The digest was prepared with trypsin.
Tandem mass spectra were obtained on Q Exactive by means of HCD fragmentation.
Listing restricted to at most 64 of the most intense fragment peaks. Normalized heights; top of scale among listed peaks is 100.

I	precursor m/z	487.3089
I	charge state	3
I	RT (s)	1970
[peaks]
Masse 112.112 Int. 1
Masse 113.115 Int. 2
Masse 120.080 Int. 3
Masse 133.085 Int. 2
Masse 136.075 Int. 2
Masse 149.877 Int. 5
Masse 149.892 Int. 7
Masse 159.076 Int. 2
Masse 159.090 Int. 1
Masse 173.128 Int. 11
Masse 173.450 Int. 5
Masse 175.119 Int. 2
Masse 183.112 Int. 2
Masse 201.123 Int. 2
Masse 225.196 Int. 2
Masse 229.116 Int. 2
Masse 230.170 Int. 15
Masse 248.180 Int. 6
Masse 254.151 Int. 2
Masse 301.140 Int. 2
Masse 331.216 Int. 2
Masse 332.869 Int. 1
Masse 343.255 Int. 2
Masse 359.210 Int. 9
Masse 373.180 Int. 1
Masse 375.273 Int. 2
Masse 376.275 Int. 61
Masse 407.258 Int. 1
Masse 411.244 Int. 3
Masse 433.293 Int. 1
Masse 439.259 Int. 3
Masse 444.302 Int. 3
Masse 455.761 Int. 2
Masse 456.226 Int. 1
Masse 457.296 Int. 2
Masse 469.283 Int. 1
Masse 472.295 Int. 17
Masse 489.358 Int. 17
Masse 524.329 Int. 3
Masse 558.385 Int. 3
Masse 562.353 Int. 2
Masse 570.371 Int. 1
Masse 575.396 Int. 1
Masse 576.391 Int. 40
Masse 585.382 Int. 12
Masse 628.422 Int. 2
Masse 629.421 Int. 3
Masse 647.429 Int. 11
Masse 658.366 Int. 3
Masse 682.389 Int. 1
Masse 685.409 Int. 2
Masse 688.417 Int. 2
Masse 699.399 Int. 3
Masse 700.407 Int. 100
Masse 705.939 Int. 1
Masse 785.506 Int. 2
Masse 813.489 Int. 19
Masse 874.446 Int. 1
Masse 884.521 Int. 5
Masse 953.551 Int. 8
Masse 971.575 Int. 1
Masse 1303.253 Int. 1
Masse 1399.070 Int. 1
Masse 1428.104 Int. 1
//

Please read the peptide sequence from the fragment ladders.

The precursor has m/z 487.3089 and charge 3+, which gives a neutral mass of 1458.905 Da.

y series read C-terminus first; origin at water plus a proton (19.018):
y1 376.275: +357.257 = K(+229.16)
y2 489.358: +113.083 = L/I
y3 576.391: +87.033 = S
y4 647.429: +71.038 = A
Step from the final y ion to the whole peptide (MH+): 812.48 = a gap of unknown composition

The b ions, taken from the N-terminus, build up from a proton (1.007):
b1 359.210: +358.203 = E with the terminal +229.16
b2 472.295: +113.085 = L/I
b3 585.382: +113.087 = L/I
b4 700.407: +115.025 = D
b5 813.489: +113.082 = L/I
b6 884.521: +71.032 = A
Mass difference, last b ion to MH+ minus H2O: 557.38 = a gap of unknown composition

The spectrum is assigned to [+229.1629]-ELLDLASIK[+229.1629], calculated mass 1458.906 Da. Note that the steps do not separate L from I.

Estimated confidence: 99%
Explained peaks:
* 700.41 = b4
* 376.28 = y1
* 576.39 = y3
* 813.49 = b5
* 489.36 = y2
* 472.30 = b2
* 230.17 = tag ion
* 585.38 = b3
* 647.43 = y4
* 173.13 = internal SI-CO
* 359.21 = b1
* 953.55 = b7-H2O
* 884.52 = b6
* 629.42 = y4-H2O
* 444.30 = a2
* 558.39 = y3-H2O
* 331.22 = a1
* 201.12 = internal SI
* 229.12 = internal LD
* 159.08 = internal AS
* 183.11 = internal SI-H2O
* 682.39 = b4-H2O